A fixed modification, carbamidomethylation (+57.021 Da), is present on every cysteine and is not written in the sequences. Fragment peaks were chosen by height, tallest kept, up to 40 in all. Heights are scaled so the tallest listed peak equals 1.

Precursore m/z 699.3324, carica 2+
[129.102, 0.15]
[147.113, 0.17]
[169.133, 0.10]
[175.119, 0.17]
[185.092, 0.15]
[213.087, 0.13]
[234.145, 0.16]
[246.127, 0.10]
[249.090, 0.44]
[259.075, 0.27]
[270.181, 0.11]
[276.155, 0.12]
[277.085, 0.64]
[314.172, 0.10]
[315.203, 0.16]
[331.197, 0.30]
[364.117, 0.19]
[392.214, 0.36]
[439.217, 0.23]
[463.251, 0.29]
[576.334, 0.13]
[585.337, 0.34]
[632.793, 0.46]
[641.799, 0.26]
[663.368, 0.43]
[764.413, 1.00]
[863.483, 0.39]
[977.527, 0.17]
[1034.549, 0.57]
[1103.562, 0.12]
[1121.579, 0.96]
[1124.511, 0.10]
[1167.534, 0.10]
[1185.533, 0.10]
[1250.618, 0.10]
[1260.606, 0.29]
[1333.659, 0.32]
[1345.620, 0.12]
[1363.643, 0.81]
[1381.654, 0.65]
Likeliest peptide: M[Oxidation]ESGNVTSLAGTSK
P(correct): 0.99
Mods: oxidation on M1
Calculated mass: 1396.6504 Da
Precursor error: -0.1 ppm
Matched intensity: 57%
Bond coverage: 12 of 13
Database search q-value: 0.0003
Observed mass: 1396.650 Da
Ions assigned: 129.102 [y1-H2O], 147.113 [y1], 213.087 [b2-CH4SO], 234.145 [y2], 249.090 [a2], 259.075 [b2-H2O], 277.085 [b2], 364.117 [b3], 392.214 [y4], 463.251 [y5], 576.334 [y6], 663.368 [y7], 764.413 [y8], 863.483 [y9], 977.527 [y10], 1034.549 [y11], 1103.562 [y12-H2O], 1121.579 [y12], 1250.618 [y13]

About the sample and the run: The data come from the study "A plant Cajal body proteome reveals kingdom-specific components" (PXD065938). Origin (species): Nicotiana benthamiana. Digest: trypsin. The software merged each recognised isotope cluster into one peak at charge 1.